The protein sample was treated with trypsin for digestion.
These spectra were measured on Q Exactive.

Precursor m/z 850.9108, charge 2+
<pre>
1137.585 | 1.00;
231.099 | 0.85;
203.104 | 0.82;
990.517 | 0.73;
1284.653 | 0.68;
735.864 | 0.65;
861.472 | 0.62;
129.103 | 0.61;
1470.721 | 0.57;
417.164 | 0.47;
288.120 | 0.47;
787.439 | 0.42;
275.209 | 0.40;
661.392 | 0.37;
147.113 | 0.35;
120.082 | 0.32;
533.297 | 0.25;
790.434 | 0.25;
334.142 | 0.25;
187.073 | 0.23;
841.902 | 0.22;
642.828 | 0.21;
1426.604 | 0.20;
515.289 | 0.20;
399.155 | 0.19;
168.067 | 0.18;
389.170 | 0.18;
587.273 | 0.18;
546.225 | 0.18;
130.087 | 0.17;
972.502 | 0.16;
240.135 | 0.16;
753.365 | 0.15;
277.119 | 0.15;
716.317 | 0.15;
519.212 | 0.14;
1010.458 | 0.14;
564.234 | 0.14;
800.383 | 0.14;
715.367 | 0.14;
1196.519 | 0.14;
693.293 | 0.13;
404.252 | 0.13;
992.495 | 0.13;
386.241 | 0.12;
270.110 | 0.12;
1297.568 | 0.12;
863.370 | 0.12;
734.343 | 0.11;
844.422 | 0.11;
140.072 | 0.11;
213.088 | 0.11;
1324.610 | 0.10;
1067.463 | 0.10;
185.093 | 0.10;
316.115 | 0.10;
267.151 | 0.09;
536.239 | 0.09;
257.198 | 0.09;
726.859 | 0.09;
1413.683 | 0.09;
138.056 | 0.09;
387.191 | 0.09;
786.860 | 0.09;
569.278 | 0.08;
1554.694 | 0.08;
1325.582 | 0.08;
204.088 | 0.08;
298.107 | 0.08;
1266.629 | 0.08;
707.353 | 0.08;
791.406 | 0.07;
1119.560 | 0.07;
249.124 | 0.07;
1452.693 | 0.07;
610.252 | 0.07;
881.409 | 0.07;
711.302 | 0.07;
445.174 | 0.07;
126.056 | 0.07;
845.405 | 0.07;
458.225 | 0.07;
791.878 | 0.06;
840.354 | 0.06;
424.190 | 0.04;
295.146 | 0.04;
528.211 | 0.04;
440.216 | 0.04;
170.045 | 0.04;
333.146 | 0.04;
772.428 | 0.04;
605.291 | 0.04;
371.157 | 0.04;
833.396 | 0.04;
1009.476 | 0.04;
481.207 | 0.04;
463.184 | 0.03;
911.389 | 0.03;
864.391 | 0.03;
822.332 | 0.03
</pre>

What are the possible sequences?
TEGEFFEAEKEEKK (confidence 99%)

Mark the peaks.
imm. F	120.08
y1-H2O	129.10
y1-NH3	130.09
y1	147.11
internal EG	187.07
a2	203.10
b2-H2O	213.09
b2	231.10
internal EF-CO	249.12
y2-H2O	257.20
internal FF-CO	267.15
b3-H2O	270.11
y2	275.21
internal EF	277.12
b3	288.12
internal FF	295.15
internal EGE-H2O	298.11
internal EGE	316.12
internal GEF	334.14
y3-H2O	386.24
internal EKE	387.19
a4	389.17
b4-H2O	399.16
y3	404.25
b4	417.16
internal EFF	424.19
internal EAEK	458.23
internal EGEF	463.18
internal GEFF	481.21
y4-H2O	515.29
y4	533.30
a5	536.24
b5-H2O	546.23
b5	564.23
y10++	642.83
y5	661.39
b6-H2O	693.29
y11++	707.35
b6	711.30
y12-H2O++	726.86
y12++	735.86
y6-H2O	772.43
y6	790.43
y13-NH3++	791.88
y13++	800.38
b7-H2O	822.33
b7	840.35
precursor-H2O++	841.90
y7	861.47
b8	911.39
y8-H2O	972.50
y8	990.52
y9	1137.59
y10	1284.65
b11	1297.57
b12	1426.60
y12	1470.72
b13	1554.69

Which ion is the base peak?
You are looking at y9 at m/z 1137.585, which corresponds to the last 9 residues (FEAEKEEKK), charge 1+.

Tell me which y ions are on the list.
y1, y2, y3, y4, y5, y6, y7, y8, y9, y10, y11, y12 and y13.

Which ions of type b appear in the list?
b2, b3, b4, b5, b6, b7, b8, b11, b12 and b13.